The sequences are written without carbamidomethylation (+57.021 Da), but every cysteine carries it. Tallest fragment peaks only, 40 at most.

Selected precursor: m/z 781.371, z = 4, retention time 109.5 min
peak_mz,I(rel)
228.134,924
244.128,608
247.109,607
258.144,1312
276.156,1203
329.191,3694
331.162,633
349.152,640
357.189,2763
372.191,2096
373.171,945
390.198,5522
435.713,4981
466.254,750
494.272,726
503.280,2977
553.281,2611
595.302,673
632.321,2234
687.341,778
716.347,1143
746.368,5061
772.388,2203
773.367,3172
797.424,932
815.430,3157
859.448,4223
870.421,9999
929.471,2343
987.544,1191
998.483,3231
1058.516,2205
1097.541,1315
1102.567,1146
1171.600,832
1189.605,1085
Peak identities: y3 +PGR at 329.191; y4 +H at 466.254; y5 +S at 553.281; y6 +Y at 716.347; y7 +G at 773.367; y8 +P at 870.421; y8^2 at 435.713; y10 +GA at 998.483; y11 +V at 1097.541; b3 +LGW at 357.189; int(LN) at 228.134; int(VM[Oxidation]) at 247.109
Match: LGWVM[Oxidation]TSADLNQDGHGDLVVGAPGYSHPGR [probable]
Formula: C135H204N40O44S | Theoretical neutral mass: 3121.4676 Da | Explained intensity: 44% | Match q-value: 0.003 | Residues the ladder does not order: L1-W3, V4-V19, G21-A22, P28-R30

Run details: Proteolysis: trypsin. These spectra were measured on Q Exactive Plus.